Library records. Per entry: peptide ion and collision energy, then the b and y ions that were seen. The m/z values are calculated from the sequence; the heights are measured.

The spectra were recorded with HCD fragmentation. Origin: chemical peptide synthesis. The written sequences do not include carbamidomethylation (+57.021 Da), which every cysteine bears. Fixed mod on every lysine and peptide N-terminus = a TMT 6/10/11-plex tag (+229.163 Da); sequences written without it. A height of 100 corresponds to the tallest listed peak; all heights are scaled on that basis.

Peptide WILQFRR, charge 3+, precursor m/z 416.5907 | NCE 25
175.119;40 (y(1))|239.648;5 (y(3)++)|303.677;4 (y(4)++)|331.220;7 (y(2))
360.219;6 (y(5)++)|416.250;100 (b(1))|416.761;69 (y(6)++)|478.288;11 (y(3))
529.334;70 (b(2))|537.327;35 (b(6)++)|606.347;5 (y(4))|642.418;30 (b(3))
770.476;6 (b(4))

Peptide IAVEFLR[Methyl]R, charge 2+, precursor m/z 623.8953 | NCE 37
175.119;100 (y(1))|343.254;44 (b(1))|414.291;27 (b(2))|513.360;21 (b(3))
536.839;24 (b(7)++)|605.388;7 (y(4))|642.402;49 (b(4))|734.431;3 (y(5))
789.471;35 (b(5))|833.499;4 (y(6))|902.555;30 (b(6))|904.536;14 (y(7))
1072.672;23 (b(7))

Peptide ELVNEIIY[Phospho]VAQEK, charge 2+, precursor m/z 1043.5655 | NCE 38
359.213;100 (b(1))|376.276;75 (y(1))|472.297;95 (b(2))|505.318;44 (y(2))
571.365;73 (b(3))|633.377;39 (y(3))|685.408;50 (b(4))|704.414;52 (y(4))
803.482;32 (y(5))|814.451;87 (b(5))|927.535;65 (b(6))|1040.619;41 (b(7))
1046.512;35 (y(6))|1159.596;29 (y(7))|1283.649;21 (b(8))|1382.717;16 (b(9))
1515.766;14 (y(10))

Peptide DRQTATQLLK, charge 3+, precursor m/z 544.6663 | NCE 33
345.197;14 (b(1))|376.276;86 (y(1))|451.748;14 (b(6)++)|489.360;100 (y(2))
515.778;71 (b(7)++)|572.320;43 (b(8)++)|602.444;43 (y(3))

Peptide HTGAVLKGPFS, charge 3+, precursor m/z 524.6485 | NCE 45
106.050;3 (y(1))|184.118;9 (b(1)++)|234.642;13 (b(2)++)|253.118;8 (y(2))
263.153;52 (b(3)++)|298.671;39 (b(4)++)|348.206;4 (b(5)++)|350.171;8 (y(3))
367.229;47 (b(1))|404.748;1 (b(6)++)|407.193;2 (y(4))|468.277;14 (b(2))
524.324;7 (y(8)++)|525.298;47 (b(3))|583.377;19 (b(7)++)|596.335;100 (b(4))
611.887;11 (b(8)++)|660.414;2 (b(9)++)|695.404;33 (b(5))|764.450;16 (y(5))
808.488;5 (b(6))|877.534;6 (y(6))

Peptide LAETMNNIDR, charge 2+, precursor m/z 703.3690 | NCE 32
175.119;100 (y(1))|290.146;4 (y(2))|343.254;42 (b(1))|403.230;3 (y(3))
414.291;16 (b(2))|517.273;6 (y(4))|543.334;29 (b(3))|631.316;4 (y(5))
644.382;23 (b(4))|762.356;6 (y(6))|775.422;17 (b(5))|863.404;26 (y(7))
889.465;19 (b(6))|992.447;17 (y(8))|1003.508;29 (b(7))|1063.484;56 (y(9))
1116.592;9 (b(8))|1231.619;54 (b(9))

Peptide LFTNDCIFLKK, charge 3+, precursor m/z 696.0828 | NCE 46
343.254;100 (b(1))|367.270;5 (y(2)++)|376.276;70 (y(1))|423.812;8 (y(3)++)
490.323;64 (b(2))|497.347;10 (y(4)++)|553.889;4 (y(5)++)|591.370;29 (b(3))
633.904;8 (y(6)++)|705.413;20 (b(4))|733.534;23 (y(2))|748.439;6 (y(8)++)
820.440;77 (b(5))|846.618;15 (y(3))|980.471;39 (b(6))|993.686;18 (y(4))
1093.555;14 (b(7))|1106.770;3 (y(5))|1240.623;13 (b(8))|1353.707;3 (b(9))

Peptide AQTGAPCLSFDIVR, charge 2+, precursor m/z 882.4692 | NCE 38
175.119;63 (y(1))|274.187;10 (y(2))|301.207;63 (b(1))|387.271;100 (y(3))
429.266;49 (b(2))|530.314;22 (b(3))|553.787;2 (y(9)++)|587.335;44 (b(4))
649.367;4 (y(5))|658.372;97 (b(5))|736.399;8 (y(6))|849.483;6 (y(7))
915.456;17 (b(7))|1009.514;4 (y(8))|1028.540;7 (b(8))|1106.566;35 (y(9))
1115.572;8 (b(9))|1177.603;8 (y(10))|1234.625;21 (y(11))|1335.673;15 (y(12))
1377.667;15 (b(11))|1463.731;9 (y(13))|1490.751;2 (b(12))|1589.819;4 (b(13))

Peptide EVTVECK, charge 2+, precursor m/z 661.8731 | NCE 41
359.213;100 (b(1))|376.276;40 (y(1))|458.281;36 (b(2))|536.306;39 (y(2))
559.329;56 (b(3))|658.397;42 (b(4))|665.349;20 (y(3))|764.417;16 (y(4))
787.440;20 (b(5))|865.465;21 (y(5))|964.534;22 (y(6))

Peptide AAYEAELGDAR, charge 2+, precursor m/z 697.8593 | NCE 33
175.119;13 (y(1))|246.156;100 (y(2))|301.207;12 (b(1))|372.244;11 (b(2))
531.289;10 (y(5))|535.308;8 (b(3))|660.331;2 (y(6))|664.350;16 (b(4))
731.368;9 (y(7))|735.387;11 (b(5))|860.411;3 (y(8))|864.430;26 (b(6))
977.514;7 (b(7))|1023.474;7 (y(9))|1034.536;3 (b(8))|1094.511;10 (y(10))
1149.562;49 (b(9))|1220.600;4 (b(10))

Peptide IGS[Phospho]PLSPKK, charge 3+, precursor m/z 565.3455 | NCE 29
343.254;3 (b(1))|376.276;2 (y(1))|400.276;1 (b(2))|415.797;20 (y(3)++)
459.313;17 (y(4)++)|564.381;100 (y(6)++)|567.274;3 (b(3))|676.391;2 (y(8)++)
777.411;3 (b(5))|830.586;1 (y(3))

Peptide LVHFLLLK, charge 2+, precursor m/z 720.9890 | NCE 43
343.254;100 (b(1))|376.276;59 (y(1))|442.323;61 (b(2))|489.360;35 (y(2))
579.382;45 (b(3))|602.444;32 (y(3))|715.528;26 (y(4))|726.450;28 (b(4))
839.534;25 (b(5))|862.596;21 (y(5))|952.618;14 (b(6))|999.655;12 (y(6))
1098.724;3 (y(7))

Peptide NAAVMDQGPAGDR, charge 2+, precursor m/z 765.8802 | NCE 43
175.119;100 (y(1))|344.213;79 (b(1))|347.167;10 (y(3))|415.250;72 (b(2))
486.287;98 (b(3))|515.257;20 (y(5))|572.279;14 (y(6))|585.356;62 (b(4))
700.337;80 (y(7))|716.396;16 (b(5))|815.364;11 (y(8))|831.423;37 (b(6))
946.405;7 (y(9))|959.482;8 (b(7))|1016.503;11 (b(8))|1045.473;7 (y(10))
1116.510;9 (y(11))|1187.547;11 (y(12))|1356.641;6 (b(12))